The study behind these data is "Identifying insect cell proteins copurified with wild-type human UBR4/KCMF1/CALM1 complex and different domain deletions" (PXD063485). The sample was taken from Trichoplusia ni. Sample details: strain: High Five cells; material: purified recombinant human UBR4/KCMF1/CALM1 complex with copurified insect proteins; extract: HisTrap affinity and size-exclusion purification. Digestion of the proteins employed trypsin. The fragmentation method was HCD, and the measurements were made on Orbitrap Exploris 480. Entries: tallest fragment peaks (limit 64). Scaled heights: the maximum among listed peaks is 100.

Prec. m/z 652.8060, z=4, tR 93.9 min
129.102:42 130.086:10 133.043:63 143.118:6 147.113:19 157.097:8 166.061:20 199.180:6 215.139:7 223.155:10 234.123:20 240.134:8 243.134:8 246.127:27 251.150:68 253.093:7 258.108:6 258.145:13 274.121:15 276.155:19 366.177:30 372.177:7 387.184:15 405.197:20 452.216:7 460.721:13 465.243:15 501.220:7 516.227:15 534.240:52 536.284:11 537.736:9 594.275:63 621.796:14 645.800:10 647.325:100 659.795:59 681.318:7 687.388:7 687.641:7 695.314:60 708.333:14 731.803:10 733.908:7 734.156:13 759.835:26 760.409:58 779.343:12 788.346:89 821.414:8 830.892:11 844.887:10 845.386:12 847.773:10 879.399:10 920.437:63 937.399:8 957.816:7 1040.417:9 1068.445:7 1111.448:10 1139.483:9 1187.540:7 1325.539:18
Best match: LHDVAGDLHDNMAEGLC[Carbamidomethyl]IIEEEK
Estimated probability: 99%
Molecular formula: C109H174N30O40S2
Monoisotopic mass: 2607.1945 Da
Precursor mass error: +0.1 ppm
Bonds covered: 18 of 22
Protein's organism: Trichoplusia ni
Precursor neutral mass: 2607.195 Da
Stretches of unproven order: L1-H2, G6-D7, H9-N11
Assignments:
y1 147.113
y2 276.155
y3 405.197
y4 534.240
y5 647.325
y6 760.409
y7 920.437
y7(2+) 460.721
b2 251.150
b3 366.177
b4 465.243
b5 536.284
b7 708.333
b8 821.414
b11 1187.540
b11(2+) 594.275
b12(2+) 659.795
b13(2+) 695.314
b14(2+) 759.835
b15(2+) 788.346
b16(2+) 844.887
y1-H2O 129.102
y1-NH3 130.086
y2-H2O 258.145
y3-H2O 387.184
y4-H2O 516.227
b15-H2O(2+) 779.343
a2 223.155
int IE-CO 215.139
int IE 243.134
int LC[Carbamidomethyl]-CO 246.127
int HD 253.093
int AEG 258.108
int LC[Carbamidomethyl] 274.121
int IEE 372.177
int IEEE 501.220
immonium C(cam) 133.043
b16(2+) 13C 845.386